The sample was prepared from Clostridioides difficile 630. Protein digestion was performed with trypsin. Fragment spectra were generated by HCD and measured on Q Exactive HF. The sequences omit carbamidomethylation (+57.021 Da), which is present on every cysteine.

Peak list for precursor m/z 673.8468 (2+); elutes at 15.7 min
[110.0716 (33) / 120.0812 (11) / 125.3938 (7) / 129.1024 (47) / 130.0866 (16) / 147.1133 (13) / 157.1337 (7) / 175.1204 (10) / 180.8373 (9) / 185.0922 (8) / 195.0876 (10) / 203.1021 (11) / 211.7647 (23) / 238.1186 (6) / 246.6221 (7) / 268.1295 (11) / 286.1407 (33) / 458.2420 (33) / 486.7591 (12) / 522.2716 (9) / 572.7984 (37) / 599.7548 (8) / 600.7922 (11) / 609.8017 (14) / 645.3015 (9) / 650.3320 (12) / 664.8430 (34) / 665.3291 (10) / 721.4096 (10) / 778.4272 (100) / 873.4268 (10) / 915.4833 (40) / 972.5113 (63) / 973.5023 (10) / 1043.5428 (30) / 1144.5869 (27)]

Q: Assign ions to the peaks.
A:
- imm(H), 110.0716
- y1-H2O, 129.1024
- y1-NH3, 130.0866
- y1, 147.1133
- b2-H2O, 185.0922
- GH internal, 195.0876
- b2, 203.1021
- b3-H2O, 286.1407
- y8^2, 458.2420
- y9^2, 486.7591
- y10^2, 522.2716
- y11^2, 572.7984
- b12^2, 600.7922
- precursor-H2O^2, 664.8430
- precursor-NH3^2, 665.3291
- y6, 721.4096
- y7, 778.4272
- y8, 915.4833
- y9, 972.5113
- y10, 1043.5428
- y11, 1144.5869

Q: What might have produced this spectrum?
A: TTTAGHGSMSLRK (confident)

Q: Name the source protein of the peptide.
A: Penicillin-binding protein 1A (CD630_07810, Q189X7), residues 529 to 541.

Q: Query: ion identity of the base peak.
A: The identity of the m/z 778.4272 peak is y7: the last 7 residues (GSMSLRK), charge 1+.

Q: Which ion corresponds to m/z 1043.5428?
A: The m/z 1043.5428 peak is y10, meaning the last 10 residues (AGHGSMSLRK), charge 1+.